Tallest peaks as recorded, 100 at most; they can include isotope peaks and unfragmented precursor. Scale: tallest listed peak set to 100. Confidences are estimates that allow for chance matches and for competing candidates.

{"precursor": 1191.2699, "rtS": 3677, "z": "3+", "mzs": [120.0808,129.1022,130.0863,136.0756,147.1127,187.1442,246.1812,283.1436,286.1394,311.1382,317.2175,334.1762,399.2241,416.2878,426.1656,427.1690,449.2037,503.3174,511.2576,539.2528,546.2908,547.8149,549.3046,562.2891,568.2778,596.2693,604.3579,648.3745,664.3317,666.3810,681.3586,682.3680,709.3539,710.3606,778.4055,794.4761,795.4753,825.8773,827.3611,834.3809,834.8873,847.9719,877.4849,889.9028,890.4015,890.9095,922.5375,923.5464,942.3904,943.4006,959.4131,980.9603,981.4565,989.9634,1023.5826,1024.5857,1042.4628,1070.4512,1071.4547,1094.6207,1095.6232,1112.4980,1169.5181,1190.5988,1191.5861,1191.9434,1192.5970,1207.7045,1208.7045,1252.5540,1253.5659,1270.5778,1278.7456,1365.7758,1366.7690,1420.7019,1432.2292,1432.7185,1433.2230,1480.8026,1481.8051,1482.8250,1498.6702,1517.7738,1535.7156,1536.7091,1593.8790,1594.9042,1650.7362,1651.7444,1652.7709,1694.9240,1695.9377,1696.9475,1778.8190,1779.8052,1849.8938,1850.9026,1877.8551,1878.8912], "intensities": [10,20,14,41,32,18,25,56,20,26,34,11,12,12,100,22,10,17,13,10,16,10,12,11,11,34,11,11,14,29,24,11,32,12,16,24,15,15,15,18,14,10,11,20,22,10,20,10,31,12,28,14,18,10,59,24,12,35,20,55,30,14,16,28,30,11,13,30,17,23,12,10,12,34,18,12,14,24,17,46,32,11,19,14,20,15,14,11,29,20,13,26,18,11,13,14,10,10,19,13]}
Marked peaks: y1 +K 147.1127 | y2 +V 246.1812 | y3 +A 317.2175 | y4 +V 416.2878 | y5 +S 503.3174 | y6 +Y 666.3810 | y7 +K 794.4761 | y8 +Q 922.5375 | y9 +T 1023.5826 | y10 +A 1094.6207 | y10^2 547.8149 | y11 +L 1207.7045 | y11^2 604.3579 | y12 +A 1278.7456 | y13 +S 1365.7758 | y14 +D 1480.8026 | y15 +I 1593.8790 | y16 +T 1694.9240 | y16^2 847.9719 | y26^2 1432.2292 | b2 +YF 311.1382 | b3 +D 426.1656 | b4 +L 539.2528 | b5 +G 596.2693 | b6 +L 709.3539 | b12 1420.7019 | b13 +D 1535.7156 | b14 +D 1650.7362 | b14^2 825.8773 | b15 +Q 1778.8190 | b15^2 889.9028 | b16 +V 1877.8551 | b17^2 +T 989.9634 | y1-H2O 129.1022 | y1-NH3 130.0863 | y6-H2O 648.3745 | b17-H2O^2 980.9603 | b17-NH3^2 981.4565 | a2 283.1436 | a4 511.2576 | a5 568.2778 | a6 681.3586 | DLG internal 286.1394 | DLGL internal 399.2241 | imm(F) 120.0808 | imm(Y) 136.0756 | b3 M+1 427.1690 | a6 M+1 682.3680 | b6 M+1 710.3606 | y7 M+1 795.4753 | b15^2 M+1 890.4015 | b15^2 M+2 890.9095 | y8 M+1 923.5464 | y9 M+1 1024.5857 | y10 M+1 1095.6232 | y11 M+1 1208.7045 | y13 M+1 1366.7690 | y26^2 M+1 1432.7185 | y26^2 M+2 1433.2230 | y14 M+1 1481.8051 | b13 M+1 1536.7091 | b14 M+1 1651.7444 | y16 M+1 1695.9377 | y16 M+2 1696.9475
Candidates:
1) YFDLGLPNRDQTDDQVTIDSALATQKYSVAVK, 0.99
Precursor neutral mass: 3570.788 Da
Order not shown by the fragments: Y1-F2, P7-T12

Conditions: Biological source: Homo sapiens. The sample: clinical group: histologically normal; time: fetal; material: ovary; extract: basic reversed-phase peptide fractionation; method: basic reversed-phase fractionation, LTQ Orbitrap Elite; fraction: 15. Cleaved with trypsin. The experiment used HCD for fragmentation.